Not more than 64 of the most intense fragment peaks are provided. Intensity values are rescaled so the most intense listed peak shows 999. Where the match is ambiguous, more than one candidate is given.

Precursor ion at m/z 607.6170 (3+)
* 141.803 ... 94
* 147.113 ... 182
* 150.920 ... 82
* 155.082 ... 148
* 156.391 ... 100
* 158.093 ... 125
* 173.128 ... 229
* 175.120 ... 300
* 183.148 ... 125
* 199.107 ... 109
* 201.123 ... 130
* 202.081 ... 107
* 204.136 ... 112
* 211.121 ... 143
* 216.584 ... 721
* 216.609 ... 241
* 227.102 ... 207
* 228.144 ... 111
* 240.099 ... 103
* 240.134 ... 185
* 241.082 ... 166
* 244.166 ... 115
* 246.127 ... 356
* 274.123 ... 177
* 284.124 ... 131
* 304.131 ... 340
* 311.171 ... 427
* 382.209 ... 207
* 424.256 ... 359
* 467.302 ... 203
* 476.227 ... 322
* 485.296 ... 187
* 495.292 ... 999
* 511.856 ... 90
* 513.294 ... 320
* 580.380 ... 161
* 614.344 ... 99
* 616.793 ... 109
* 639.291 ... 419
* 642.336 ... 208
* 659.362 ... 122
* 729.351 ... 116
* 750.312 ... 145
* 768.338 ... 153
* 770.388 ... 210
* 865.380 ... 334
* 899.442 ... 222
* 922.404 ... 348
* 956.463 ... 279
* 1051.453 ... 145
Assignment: ARWVEQEGPEYWDR, probability 99%
Mods: none
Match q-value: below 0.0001
What each peak is: 155.082 (GP internal), 158.093 (y1-NH3), 175.120 (y1), 199.107 (PE-CO internal), 211.121 (b2-NH3), 227.102 (PE internal), 228.144 (b2), 284.124 (EGP internal), 476.227 (y3), 485.296 (a4), 513.294 (b4), 614.344 (a5), 639.291 (y4), 642.336 (b5), 768.338 (y5), 770.388 (b6), 865.380 (y6), 899.442 (b7), 922.404 (y7), 956.463 (b8), 1051.453 (y8)

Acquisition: Organism: Bos taurus. Conditions of this sample: material: anterior pituitary; time: 21 weeks of age. Peptides were produced with trypsin as the protease. The spectra come from Q Exactive HF, and fragmentation was by HCD.